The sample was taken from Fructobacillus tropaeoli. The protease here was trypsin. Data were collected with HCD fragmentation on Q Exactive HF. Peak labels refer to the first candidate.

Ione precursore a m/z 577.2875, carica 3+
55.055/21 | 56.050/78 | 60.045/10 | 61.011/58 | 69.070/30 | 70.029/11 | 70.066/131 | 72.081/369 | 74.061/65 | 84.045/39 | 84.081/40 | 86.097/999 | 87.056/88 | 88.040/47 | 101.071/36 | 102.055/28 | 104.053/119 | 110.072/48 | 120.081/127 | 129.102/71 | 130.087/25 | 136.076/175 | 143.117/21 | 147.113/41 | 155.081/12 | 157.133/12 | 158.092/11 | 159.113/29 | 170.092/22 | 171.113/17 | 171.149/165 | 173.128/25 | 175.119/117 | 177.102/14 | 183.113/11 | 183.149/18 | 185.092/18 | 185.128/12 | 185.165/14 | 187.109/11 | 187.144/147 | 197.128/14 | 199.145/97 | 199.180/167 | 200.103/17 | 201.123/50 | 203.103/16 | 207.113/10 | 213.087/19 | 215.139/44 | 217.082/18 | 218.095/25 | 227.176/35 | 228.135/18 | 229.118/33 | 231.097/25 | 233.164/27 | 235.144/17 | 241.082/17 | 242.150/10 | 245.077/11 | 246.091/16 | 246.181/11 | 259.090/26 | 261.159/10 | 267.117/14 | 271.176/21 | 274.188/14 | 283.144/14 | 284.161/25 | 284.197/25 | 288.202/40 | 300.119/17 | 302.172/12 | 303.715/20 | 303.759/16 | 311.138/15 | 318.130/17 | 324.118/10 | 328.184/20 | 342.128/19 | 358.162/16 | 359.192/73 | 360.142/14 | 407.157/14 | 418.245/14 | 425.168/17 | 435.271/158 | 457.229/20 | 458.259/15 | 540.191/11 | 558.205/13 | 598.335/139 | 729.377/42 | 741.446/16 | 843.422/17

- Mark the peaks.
    72.081 V immonium
  74.061 T immonium
  84.045 E-H2O immonium
  86.097 L/I immonium
  87.056 N immonium
  88.040 D immonium
  102.055 E immonium
  104.053 M immonium
  120.081 F immonium
  136.076 Y immonium
  158.092 y1-NH3
  171.149 a2
  175.119 y1
  185.092 TT-H2O internal
  199.145 b2
  201.123 VE-CO internal
  203.103 TT internal
  213.087 ET-H2O internal
  217.082 TD internal
  218.095 NM-CO internal
  228.135 IN internal
  229.118 VE internal
  231.097 ET internal
  233.164 FI-CO internal
  241.082 EE-H2O internal
  246.091 NM internal
  259.090 EE internal
  261.159 FI internal
  271.176 y2-NH3
  283.144 YF-CO internal
  288.202 y2
  300.119 TTD-H2O internal
  311.138 YF internal
  318.130 TTD internal
  328.184 b3
  342.128 EET-H2O internal
  358.162 VEE internal
  360.142 EET internal
  418.245 y3-NH3
  435.271 y3
  457.229 b4
  598.335 y4
  729.377 y5
  843.422 y6

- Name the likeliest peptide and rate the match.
  1. VVEETTDINMYFIR, probability 99%

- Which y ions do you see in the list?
  y1, y2, y3, y4, y5 and y6.

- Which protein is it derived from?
  UTP--glucose-1-phosphate uridylyltransferase (galU, A0A3F3H6T5), residues 89 to 102.

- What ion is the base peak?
  It is L/I immonium at m/z 86.097: the immonium ion of leucine or isoleucine.

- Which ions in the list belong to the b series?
  b2, b3 and b4.